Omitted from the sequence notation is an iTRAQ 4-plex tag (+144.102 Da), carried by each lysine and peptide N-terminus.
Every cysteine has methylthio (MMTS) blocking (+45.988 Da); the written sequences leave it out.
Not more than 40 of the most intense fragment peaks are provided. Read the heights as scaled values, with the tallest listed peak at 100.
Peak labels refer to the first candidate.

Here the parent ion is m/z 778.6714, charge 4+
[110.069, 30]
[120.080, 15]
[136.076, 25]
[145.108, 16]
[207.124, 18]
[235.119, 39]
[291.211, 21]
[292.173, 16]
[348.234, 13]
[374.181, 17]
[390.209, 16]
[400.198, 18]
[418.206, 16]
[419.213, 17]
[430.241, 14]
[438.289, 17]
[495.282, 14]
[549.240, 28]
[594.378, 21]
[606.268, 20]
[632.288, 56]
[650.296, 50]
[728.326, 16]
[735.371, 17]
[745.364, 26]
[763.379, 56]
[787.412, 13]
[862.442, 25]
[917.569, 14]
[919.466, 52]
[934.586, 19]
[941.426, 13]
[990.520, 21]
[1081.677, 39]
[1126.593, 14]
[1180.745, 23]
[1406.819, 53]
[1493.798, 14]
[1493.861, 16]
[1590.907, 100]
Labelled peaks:
  1590.907 y12
  632.288 b5-H2O
  763.379 b6
  1406.819 y10
  919.466 b8
  650.296 b5
  1081.677 y7
  235.119 internal-PH
  110.069 imm. H
  549.240 b4
  745.364 b6-H2O
  862.442 b7
  1180.745 y8
  990.520 b9
  594.378 y3
  934.586 y6
  207.124 internal-PH-CO
  400.198 b3-H2O
  1493.861 y11
  390.209 a3
  145.108 whole tag
  418.206 b3
  120.080 imm. F
  917.569 y6-NH3
Top candidate: DGTMTLVGAPAEPHPSPEVFNLIFKR
Est. probability: 0.99
Also possible: none found
Mods: only the fixed ones
Molecular formula: C136[13C]6H223N35[15N]2O39S
Calculated monoisotopic mass: 3110.6467 Da
Backbone bonds with an ion: 14 of 25
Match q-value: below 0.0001
Neutral mass: 3110.656 Da
Residues whose order the peaks leave open: D1-T3, P10-H14, P17-E18, N21-I23, F24-R26

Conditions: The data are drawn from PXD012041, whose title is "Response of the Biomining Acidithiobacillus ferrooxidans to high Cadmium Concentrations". Organism: Acidithiobacillus ferrooxidans ATCC 53993. Sample conditions: strain: ATCC 53993; material: cells; itraq mix: control (114), adapted to 100 mM CdSO4 (115), 60 min shock in 75 mM CdSO4 (116). The digestion used trypsin. Spectra from TripleTOF 5600.